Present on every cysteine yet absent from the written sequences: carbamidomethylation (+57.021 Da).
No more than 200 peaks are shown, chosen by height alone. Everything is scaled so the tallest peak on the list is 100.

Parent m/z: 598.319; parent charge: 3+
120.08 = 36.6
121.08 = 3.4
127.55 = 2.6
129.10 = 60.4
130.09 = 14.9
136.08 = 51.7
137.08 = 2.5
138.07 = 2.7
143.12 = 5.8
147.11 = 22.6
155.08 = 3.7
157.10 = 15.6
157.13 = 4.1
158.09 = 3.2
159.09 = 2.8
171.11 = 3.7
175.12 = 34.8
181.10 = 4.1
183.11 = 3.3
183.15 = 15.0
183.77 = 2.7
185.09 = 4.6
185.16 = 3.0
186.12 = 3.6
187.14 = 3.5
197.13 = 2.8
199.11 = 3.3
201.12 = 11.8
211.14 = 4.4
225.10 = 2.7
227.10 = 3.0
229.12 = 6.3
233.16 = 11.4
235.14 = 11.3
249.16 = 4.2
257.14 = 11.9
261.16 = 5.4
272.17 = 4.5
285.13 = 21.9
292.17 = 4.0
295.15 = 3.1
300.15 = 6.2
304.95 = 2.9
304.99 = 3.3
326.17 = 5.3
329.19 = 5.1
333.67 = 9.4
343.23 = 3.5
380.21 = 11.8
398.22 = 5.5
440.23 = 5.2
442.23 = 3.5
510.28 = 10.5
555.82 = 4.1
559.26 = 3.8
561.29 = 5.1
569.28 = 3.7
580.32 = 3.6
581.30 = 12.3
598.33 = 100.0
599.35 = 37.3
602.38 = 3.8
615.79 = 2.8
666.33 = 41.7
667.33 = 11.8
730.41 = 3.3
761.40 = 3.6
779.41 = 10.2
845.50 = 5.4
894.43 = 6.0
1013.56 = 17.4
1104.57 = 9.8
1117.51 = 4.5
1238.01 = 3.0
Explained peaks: F immonium = 120.08; F immonium iso1 = 121.08; Y immonium = 136.08; Y immonium iso1 = 137.08; y1-NH3 = 158.09; y1 = 175.12; internal PL-CO = 183.15; internal PE-CO = 199.11; internal LD-CO = 201.12; internal PL = 211.14; internal PE = 227.10; internal LD = 229.12; a2 = 257.14; b2 = 285.13; internal YK = 292.17; y2-NH3 = 295.15; internal PLD = 326.17; y5++ = 333.67; b3-H2O = 380.21; b3 = 398.22; y3 = 440.23; b4 = 561.29; y4 = 569.28; y5 = 666.33; y5 iso1 = 667.33; y6-H2O = 761.40; y6 = 779.41; y7 = 894.43; y9 = 1104.57
Leading candidate: HFLYKPLDIPEQHR
Certainty: 0.99
Other contenders: -
Mods: none; Calculated mass: 1791.9420 Da; Matched intensity: 44%; Protein's organism: Mus musculus; Neutral mass: 1791.935 Da; Order taken from the database: H1-F2, P6-L7, Q12-H13

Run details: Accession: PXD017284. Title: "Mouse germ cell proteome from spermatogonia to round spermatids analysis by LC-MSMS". The analysed material came from Mus musculus. Experimental condition: material: male germ cells; fraction: fraction 4. The digesting enzyme was trypsin. The instrument in this experiment was Q Exactive HF; ions were fragmented by HCD.